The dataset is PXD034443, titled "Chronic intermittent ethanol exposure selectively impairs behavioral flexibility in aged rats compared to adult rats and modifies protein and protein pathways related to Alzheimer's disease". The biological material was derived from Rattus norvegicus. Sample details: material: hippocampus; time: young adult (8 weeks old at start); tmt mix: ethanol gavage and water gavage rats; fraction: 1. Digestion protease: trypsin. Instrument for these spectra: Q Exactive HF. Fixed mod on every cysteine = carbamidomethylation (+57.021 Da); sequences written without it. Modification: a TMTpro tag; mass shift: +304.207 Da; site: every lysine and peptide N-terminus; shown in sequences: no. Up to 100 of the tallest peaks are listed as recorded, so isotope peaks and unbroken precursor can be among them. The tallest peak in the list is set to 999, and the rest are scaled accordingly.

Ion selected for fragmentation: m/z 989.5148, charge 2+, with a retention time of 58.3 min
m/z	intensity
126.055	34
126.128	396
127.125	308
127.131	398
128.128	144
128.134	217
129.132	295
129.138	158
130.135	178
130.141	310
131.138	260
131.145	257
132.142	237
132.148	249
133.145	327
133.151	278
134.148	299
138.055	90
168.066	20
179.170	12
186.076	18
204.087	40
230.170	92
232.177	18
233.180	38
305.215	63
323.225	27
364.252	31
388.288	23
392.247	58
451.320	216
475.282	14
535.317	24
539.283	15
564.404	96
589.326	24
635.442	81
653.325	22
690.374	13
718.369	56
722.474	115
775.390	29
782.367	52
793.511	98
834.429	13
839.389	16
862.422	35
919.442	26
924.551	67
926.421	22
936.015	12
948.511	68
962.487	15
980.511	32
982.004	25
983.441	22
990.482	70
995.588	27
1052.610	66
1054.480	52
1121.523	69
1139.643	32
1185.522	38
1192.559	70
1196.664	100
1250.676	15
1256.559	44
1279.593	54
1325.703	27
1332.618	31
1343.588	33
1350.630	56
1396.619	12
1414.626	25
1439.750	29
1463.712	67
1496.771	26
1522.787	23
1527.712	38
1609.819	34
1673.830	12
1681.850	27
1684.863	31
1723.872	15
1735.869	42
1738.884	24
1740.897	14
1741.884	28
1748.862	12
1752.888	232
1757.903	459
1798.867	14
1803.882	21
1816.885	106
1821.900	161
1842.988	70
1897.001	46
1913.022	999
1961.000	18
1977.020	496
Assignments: y1 +K 451.320 | y2 +L 564.404 | y3 +A 635.442 | y4 +S 722.474 | y5 +A 793.511 | y6 +M 924.551 | y7 +A 995.588 | y8 +G 1052.610 | y9 +S 1139.643 | y10 +G 1196.664 | y11 +E 1325.703 | y12 +N 1439.750 | b1 +S 392.247 | b2 +M[+15.9949] 539.283 | b3 +N 653.325 | b4 +E 782.367 | b5 +G 839.389 | b6 +S 926.421 | b7 +G 983.441 | b8 +A 1054.480 | b9 +M 1185.522 | b10 +A 1256.559 | b11 +S 1343.588 | b12 +A 1414.626 | b13 +L 1527.712 | y13-CH4SO 1522.787 | b2-CH4SO 475.282 | b3-CH4SO 589.326 | b4-CH4SO 718.369 | b5-CH4SO 775.390 | b6-CH4SO 862.422 | b7-CH4SO 919.442 | b8-CH4SO 990.482 | b9-CH4SO 1121.523 | b10-CH4SO 1192.559 | b11-CH4SO 1279.593 | b12-CH4SO 1350.630 | b12-H2O 1396.619 | b13-CH4SO 1463.712 | a1 364.252 | prec-H2O++ 980.511 | intact tag 305.215 | reporter 126.128 | reporter 127.125 | reporter 127.131 | reporter 128.128 | reporter 128.134 | reporter 129.132 | reporter 129.138 | reporter 130.135 | reporter 130.141 | reporter 131.138 | reporter 131.145 | reporter 132.142 | reporter 132.148 | reporter 133.145 | reporter 133.151 | reporter 134.148
Peptide: SM[+15.9949]NEGSGAMASALK, near certain, 99%
Formula: C69[13C]14H142N18[15N]4O28S2 | Precursor mass error: -0.3 ppm | Protein: Mannose-6-phosphate isomerase (Mpi, Q68FX1) | Location: 182-195 | Observed mass: 1977.015 Da